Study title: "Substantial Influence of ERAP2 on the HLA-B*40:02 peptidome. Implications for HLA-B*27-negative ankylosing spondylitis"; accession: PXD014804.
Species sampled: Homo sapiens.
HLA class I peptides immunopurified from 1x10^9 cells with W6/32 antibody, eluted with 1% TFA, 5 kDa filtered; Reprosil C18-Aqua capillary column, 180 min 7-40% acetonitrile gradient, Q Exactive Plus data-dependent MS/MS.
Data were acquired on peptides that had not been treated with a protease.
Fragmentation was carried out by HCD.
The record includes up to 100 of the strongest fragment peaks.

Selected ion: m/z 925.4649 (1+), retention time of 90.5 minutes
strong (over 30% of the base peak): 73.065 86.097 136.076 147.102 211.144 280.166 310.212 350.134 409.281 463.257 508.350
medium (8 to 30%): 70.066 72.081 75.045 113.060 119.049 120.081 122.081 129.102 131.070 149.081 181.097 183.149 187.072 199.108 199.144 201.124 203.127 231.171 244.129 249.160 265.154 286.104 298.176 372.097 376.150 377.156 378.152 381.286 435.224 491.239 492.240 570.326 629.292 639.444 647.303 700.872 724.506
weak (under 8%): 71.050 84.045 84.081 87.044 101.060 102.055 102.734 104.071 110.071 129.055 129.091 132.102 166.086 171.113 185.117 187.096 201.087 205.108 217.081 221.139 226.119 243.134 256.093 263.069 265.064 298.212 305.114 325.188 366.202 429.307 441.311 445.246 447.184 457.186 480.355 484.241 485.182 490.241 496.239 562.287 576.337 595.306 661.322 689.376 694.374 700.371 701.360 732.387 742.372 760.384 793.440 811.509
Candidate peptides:
1. GEYIPTVF (99%)
Theoretical neutral mass: 924.4593 Da; Explained intensity: 33%; Cleavages seen: 6 of 7; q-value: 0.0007; Neutral mass: 924.458 Da; Order not shown by the fragments: G1-E2
What each peak is: 70.07 (Imm-P); 72.08 (Imm-V); 84.05 (Imm-E-H2O); 86.10 (Imm-L/I); 102.06 (Imm-E); 120.08 (Imm-F); 136.08 (Imm-Y); 166.09 (y1); 187.07 (b2); 265.15 (y2); 280.17 (internal-PTV-H2O); 298.18 (internal-PTV); 350.13 (b3); 366.20 (y3); 445.25 (y4-H2O); 463.26 (y4); 576.34 (y5); 661.32 (b6); 732.39 (a7); 742.37 (b7-H2O); 760.38 (b7)